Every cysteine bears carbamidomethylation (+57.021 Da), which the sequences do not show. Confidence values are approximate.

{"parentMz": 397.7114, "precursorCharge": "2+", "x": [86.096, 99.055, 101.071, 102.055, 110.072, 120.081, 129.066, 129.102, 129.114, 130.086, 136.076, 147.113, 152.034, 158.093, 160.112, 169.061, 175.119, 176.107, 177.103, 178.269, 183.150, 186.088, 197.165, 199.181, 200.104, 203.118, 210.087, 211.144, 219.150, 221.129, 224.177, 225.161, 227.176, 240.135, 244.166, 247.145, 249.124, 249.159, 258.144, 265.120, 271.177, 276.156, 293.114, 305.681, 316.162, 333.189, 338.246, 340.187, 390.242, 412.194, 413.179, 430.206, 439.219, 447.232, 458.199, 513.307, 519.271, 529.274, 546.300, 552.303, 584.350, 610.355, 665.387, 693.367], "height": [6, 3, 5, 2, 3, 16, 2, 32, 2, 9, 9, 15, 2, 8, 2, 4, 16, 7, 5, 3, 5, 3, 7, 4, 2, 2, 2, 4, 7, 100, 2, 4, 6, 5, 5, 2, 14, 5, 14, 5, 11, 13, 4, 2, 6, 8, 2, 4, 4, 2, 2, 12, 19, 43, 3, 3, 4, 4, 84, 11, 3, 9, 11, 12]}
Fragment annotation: 175.119 -> y1 +R, 333.189 -> y3 +GT, 447.232 -> y4 +N, 546.300 -> y5 +V, 693.367 -> y6 +F, 249.124 -> b2 +TF, 158.093 -> y1-NH3, 316.162 -> y3-NH3, 430.206 -> y4-NH3, 529.274 -> y5-NH3, 221.129 -> a2, 219.150 -> int. FV-CO, 247.145 -> int. FV, 120.081 -> F immonium, 129.114 -> R immonium
Plausible peptides:
1) TFVNGTR | near certain, 99%
Formula: C34H55N11O11 | Share of listed intensity explained: 54% | Backbone bonds with an ion: 5 of 6 | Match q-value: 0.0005

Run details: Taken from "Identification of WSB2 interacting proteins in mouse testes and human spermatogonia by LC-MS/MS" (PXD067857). Organisms in this study: Homo sapiens and Mus musculus. The sample: material: testis lysate; treatment: anti-WSB2 pull-down. Proteolysis was carried out with trypsin. Tandem mass spectra were obtained on Orbitrap Fusion Lumos. Fragment peaks have been charge-reduced to 1+ wherever their charge could be determined.